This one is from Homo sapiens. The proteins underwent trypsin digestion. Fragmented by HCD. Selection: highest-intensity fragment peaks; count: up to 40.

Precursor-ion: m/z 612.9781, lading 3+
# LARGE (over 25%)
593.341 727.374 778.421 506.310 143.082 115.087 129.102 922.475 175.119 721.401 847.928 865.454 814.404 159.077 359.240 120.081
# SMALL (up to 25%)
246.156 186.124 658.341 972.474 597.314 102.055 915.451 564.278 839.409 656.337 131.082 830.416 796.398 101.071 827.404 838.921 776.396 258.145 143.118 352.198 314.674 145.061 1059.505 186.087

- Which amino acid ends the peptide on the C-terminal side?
  R (arginine).

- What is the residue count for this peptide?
  Its length is 18 residues.

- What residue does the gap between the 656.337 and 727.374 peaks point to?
  The gap equals 71.037 and corresponds to alanine (A), which has a residue mass of 71.037.

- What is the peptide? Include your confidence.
  1. AAEDRLASTGSGQSFLAR (0.99)

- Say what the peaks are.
  - 175.119: y1
- 246.156: y2
- 359.240: y3
- 506.310: y4
- 593.341: y5
- 721.401: y6
- 778.421: y7
- 865.454: y8
- 922.475: y9
- 847.928: y16++
- 143.082: b2
- 656.337: b6
- 727.374: b7
- 814.404: b8
- 915.451: b9
- 972.474: b10
- 1059.505: b11
- 352.198: y6-H2O++
- 838.921: y16-H2O++
- 839.409: y16-NH3++
- 115.087: a2
- 131.082: int AS-CO
- 145.061: int GS
- 159.077: int AS
- 186.087: int GQ
- 101.071: Imm-Q
- 102.055: Imm-E
- 120.081: Imm-F

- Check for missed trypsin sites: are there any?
  The missed-cleavage count is 1, with no cut after R5.